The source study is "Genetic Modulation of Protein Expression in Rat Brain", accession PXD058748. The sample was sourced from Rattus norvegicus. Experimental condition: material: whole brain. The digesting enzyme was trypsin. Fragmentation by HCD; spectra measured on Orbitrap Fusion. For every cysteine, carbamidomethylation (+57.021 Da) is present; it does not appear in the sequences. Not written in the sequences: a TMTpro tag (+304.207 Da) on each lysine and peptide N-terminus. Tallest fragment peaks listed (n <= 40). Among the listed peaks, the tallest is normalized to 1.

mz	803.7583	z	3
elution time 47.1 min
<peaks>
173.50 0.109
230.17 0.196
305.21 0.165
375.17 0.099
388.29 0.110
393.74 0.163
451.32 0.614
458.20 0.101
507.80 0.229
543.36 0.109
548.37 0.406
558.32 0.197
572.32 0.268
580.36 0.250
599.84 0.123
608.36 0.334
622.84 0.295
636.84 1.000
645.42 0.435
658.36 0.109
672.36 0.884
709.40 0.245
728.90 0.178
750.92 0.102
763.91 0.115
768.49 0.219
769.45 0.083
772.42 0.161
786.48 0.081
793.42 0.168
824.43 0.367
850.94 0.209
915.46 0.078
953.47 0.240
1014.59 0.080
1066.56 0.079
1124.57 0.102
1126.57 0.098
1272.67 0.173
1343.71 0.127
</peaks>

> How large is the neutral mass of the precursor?
Result 2408.253 Da; calc: (m/z − 1.00728) × 3.

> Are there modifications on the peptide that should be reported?
No, none to report.

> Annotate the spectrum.
* 451.32 = y1
* 580.36 = y2
* 709.40 = y3
* 824.43 = y4
* 953.47 = y5
* 1066.56 = y6
* 786.48 = b4
* 393.74 = b4++
* 1014.59 = b6
* 507.80 = b6++
* 572.32 = b7++
* 1272.67 = b8
* 636.84 = b8++
* 1343.71 = b9
* 672.36 = b9++
* 728.90 = b10++
* 793.42 = b11++
* 850.94 = b12++
* 915.46 = b13++
* 543.36 = b2-NH3
* 769.45 = b4-NH3
* 305.21 = intact tag

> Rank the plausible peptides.
RVPEVEEEALEDEEK (prob. 0.99)

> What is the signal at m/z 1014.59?
The peak at m/z 1014.59 belongs to b6, i.e. the first 6 residues (RVPEVE), charge 1+.

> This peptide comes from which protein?
U4/U6.U5 tri-snRNP-associated protein 1 (Sart1, Q5XIW8), residues 447 to 461.

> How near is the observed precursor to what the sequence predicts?
The calculated m/z equals 803.7595; accordingly, the error equals -1.5 ppm.

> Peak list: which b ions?
b4, b6, b7, b8, b9, b10, b11, b12 and b13.